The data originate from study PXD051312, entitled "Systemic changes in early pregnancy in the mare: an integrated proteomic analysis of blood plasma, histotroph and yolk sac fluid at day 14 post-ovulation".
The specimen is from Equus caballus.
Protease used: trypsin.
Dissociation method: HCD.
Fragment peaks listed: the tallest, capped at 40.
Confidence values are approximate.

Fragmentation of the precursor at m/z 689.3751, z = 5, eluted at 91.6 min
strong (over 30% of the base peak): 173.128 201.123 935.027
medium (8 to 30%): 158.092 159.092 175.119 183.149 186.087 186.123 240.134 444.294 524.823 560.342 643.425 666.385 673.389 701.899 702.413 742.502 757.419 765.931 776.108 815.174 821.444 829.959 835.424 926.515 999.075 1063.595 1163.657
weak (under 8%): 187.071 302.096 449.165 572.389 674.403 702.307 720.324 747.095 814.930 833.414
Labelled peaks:
- y1+ +R, 175.119
- y9++, 524.823
- y10++ +A, 560.342
- y12++ +PE, 673.389
- y13++ +G, 701.899
- y14++ +Q, 765.931
- y15++ +Q, 829.959
- y17++ +PI, 935.027
- y18++ +K, 999.075
- y18+++, 666.385
- y19++ +E, 1063.595
- y20+++ +I, 747.095
- y21++ +S, 1163.657
- y21+++, 776.108
- b2+ +SI, 201.123
- b7+, 720.324
- y1-NH3+, 158.092
- y14-NH3++, 757.419
- y15-NH3++, 821.444
- y17-NH3++, 926.515
- b7-H2O+, 702.307
- a2+, 173.128
- internal AN, 186.087
- internal GE, 187.071
- internal GED, 302.096
- internal FGED, 449.165
Peptide call: SIFGEDALANVSIEKPIQQGPEAPVTGHIRIR
Certainty: very likely, 90%
Competing matches: none
Modifications: none
Theoretical neutral mass: 3441.8369 Da
Precursor mass error: +0.7 ppm
Share of listed intensity explained: 77%
Bonds covered: 14 of 31
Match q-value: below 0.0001
Measured neutral mass: 3441.839 Da